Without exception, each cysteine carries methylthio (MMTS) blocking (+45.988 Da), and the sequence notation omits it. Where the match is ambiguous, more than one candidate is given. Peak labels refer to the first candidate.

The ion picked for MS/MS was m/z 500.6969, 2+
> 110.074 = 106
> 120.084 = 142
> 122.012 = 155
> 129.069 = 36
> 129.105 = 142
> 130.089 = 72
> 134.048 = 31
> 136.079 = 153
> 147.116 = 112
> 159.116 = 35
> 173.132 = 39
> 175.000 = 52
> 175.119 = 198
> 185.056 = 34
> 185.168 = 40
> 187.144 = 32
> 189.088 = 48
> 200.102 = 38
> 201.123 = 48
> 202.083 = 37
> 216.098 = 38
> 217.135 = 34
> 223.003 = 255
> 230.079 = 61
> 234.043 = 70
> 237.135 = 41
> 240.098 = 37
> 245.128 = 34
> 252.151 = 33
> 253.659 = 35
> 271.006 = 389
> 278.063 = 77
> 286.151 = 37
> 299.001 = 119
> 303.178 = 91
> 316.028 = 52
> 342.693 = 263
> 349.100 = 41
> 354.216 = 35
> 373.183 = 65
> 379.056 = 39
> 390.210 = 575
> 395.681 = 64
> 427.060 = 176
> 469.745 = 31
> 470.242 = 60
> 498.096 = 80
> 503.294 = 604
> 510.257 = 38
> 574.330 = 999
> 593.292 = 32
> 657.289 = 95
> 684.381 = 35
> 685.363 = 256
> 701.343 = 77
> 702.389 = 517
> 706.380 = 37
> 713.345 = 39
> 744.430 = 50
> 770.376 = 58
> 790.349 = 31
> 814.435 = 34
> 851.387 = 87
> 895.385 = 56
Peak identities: y1 (175.12) | y2 (303.18) | y3 (390.21) | y4 (503.29) | y4++ (252.15) | y5 (574.33) | y6 (702.39) | y7 (851.39) | b2 (299.00) | b3 (427.06) | b4 (498.10) | y2-NH3 (286.15) | y3-NH3 (373.18) | y6-H2O (684.38) | y6-NH3 (685.36) | y6-H2O++ (342.69) | a2 (271.01) | int QA (200.10) | int LS (201.12) | int SQ (216.10) | int CQ (278.06) | int CQA (349.10)
Candidate sequences:
#1 CCQALSQR	very strong
Modified residues: only the fixed ones; Chemical formula: C36H65N13O12S4; Theoretical neutral mass: 999.3758 Da; Mass error: +3.4 ppm; Matched intensity: 64%; Bonds covered: 7 of 7; Precursor neutral mass: 999.379 Da

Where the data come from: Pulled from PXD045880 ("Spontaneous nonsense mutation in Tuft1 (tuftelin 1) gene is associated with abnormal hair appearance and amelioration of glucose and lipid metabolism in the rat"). The sample was taken from Rattus norvegicus. Experimental condition: strain: BXH6 recombinant inbred; material: liver; genotype: wild type. Digested with trypsin. Instrument = Orbitrap Exploris 480; fragmentation = HCD.